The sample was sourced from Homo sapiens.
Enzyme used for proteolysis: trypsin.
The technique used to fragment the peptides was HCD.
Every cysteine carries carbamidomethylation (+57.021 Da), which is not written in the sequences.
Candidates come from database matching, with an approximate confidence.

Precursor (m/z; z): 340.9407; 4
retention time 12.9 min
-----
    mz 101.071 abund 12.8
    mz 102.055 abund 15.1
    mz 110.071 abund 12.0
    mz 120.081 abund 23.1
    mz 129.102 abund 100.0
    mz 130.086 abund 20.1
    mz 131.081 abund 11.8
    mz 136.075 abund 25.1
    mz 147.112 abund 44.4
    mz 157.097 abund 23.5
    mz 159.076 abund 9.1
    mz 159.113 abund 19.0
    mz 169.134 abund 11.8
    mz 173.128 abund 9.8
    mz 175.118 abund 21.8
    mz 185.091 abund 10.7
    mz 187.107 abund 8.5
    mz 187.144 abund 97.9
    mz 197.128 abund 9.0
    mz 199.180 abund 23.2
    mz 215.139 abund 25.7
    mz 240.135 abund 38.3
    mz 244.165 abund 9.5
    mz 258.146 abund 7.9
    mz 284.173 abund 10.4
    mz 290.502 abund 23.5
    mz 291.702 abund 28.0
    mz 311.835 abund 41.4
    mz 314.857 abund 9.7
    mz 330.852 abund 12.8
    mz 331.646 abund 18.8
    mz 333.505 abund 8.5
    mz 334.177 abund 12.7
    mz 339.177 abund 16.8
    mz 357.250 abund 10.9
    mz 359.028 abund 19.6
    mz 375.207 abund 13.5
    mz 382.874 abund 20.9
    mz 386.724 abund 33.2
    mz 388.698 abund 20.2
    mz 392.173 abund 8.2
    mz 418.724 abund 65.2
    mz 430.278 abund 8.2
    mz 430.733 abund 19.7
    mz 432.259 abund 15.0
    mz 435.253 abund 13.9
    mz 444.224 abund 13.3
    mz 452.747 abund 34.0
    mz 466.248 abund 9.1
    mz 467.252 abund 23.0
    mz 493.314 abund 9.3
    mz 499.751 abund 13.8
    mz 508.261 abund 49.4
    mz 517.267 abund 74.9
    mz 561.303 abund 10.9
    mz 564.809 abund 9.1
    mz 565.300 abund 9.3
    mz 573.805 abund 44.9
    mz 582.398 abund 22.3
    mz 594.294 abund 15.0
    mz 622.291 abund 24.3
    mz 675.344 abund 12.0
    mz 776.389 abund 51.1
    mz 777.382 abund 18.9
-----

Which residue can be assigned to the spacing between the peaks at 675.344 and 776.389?
Observed 101.045, residue mass 101.048, matched to threonine (T).

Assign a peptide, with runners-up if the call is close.
1) TLIEKTNEERK [confident]

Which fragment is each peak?
147.112 = y1+, 432.259 = y3+, 561.303 = y4+, 675.344 = y5+, 776.389 = y6+, 388.698 = y6++, 452.747 = y7++, 517.267 = y8++, 573.805 = y9++, 382.874 = y9+++, 215.139 = b2+, 129.102 = y1-H2O+, 130.086 = y1-NH3+, 444.224 = y7-NH3++, 508.261 = y8-H2O++, 564.809 = y9-H2O++, 565.300 = y9-NH3++, 197.128 = b2-H2O+, 187.144 = a2+, 102.055 = E immonium

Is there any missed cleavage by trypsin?
Yes: after K5 and R10 (2 in all).

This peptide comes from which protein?
Clusterin (CLU, P10909), residues 58 to 68.

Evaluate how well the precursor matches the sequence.
Against the calculated m/z of 340.9412, the error is -1.5 ppm.

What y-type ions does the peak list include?
y1, y3, y4, y5, y6, y7, y8 and y9.